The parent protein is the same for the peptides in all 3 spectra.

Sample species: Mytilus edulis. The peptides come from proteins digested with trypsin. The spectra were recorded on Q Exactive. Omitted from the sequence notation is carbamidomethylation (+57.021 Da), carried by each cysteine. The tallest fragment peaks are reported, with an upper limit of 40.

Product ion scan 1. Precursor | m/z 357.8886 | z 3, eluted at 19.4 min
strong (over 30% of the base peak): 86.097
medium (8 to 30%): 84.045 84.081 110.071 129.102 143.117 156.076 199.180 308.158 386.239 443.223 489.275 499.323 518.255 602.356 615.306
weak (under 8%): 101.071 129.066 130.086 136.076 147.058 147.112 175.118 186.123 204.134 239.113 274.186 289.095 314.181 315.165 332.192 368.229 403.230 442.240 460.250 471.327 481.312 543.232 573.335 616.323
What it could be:
- KGSILIQQGK (0.99)
Ions assigned: Imm-Q-NH3 (84.045) | Imm-K-NH3 (84.081) | Imm-L/I (86.097) | Imm-Q (101.071) | y1-H2O (129.102) | y1-NH3 (130.086) | y1 (147.112) | b2 (186.123) | y2 (204.134) | y3-H2O (314.181) | y3-NH3 (315.165) | y3 (332.192) | b4-H2O (368.229) | b4 (386.239) | y4-H2O (442.240) | y4-NH3 (443.223) | y4 (460.250) | a5 (471.327) | b5-H2O (481.312) | b5 (499.323) | y5 (573.335)

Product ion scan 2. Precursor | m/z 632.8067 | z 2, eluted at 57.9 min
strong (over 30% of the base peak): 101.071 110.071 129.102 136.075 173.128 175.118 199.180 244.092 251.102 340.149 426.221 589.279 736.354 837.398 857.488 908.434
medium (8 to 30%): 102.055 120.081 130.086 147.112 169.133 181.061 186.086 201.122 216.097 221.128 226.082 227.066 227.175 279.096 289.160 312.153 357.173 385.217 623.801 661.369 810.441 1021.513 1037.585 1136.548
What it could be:
- QDLATFYHNR (0.99)
Ions assigned: a1 (101.071) | Imm-H (110.071) | Imm-F (120.081) | Imm-Y (136.075) | y1 (175.118) | a2 (216.097) | b2-H2O (226.082) | b2-NH3 (227.066) | b2 (244.092) | y2 (289.160) | b3-NH3 (340.149) | b3 (357.173) | y3 (426.221) | y4 (589.279) | parent-H2O++ (623.801) | y5 (736.354) | y6 (837.398) | y7 (908.434) | y8 (1021.513) | y9 (1136.548)

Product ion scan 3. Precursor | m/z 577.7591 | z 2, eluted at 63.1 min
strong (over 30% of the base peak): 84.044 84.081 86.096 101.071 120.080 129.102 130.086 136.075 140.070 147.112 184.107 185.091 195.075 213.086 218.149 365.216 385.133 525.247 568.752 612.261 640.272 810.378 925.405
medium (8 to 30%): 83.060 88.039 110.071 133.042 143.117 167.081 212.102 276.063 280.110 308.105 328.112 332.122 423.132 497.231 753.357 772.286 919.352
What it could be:
- QTDGLDCFAK (0.99)
Ions assigned: Imm-Q-NH3 (84.044) | Imm-K-NH3 (84.081) | Imm-L/I (86.096) | Imm-D (88.039) | a1 (101.071) | Imm-F (120.080) | y1-H2O (129.102) | y1-NH3 (130.086) | Imm-C(cam) (133.042) | y1 (147.112) | b2-H2O (212.102) | b2-NH3 (213.086) | y2 (218.149) | internal DC (276.063) | internal CF-CO (280.110) | internal CF (308.105) | b3-NH3 (328.112) | y3 (365.216) | b4-NH3 (385.133) | internal DCF (423.132) | b5-H2O (497.231) | y4 (525.247) | parent-H2O++ (568.752) | b6-H2O (612.261) | y5 (640.272) | y6 (753.357) | b7-H2O (772.286) | y7 (810.378) | b8-H2O (919.352) | y8 (925.405)

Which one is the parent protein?
TOM70 (MEDL_47691, A0A8S3TN41).

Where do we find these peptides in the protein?
QDLATFYHNR (71-80), KGSILIQQGK (291-300), QTDGLDCFAK (301-310).

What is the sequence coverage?
They cover 30 of 445 residues (7%).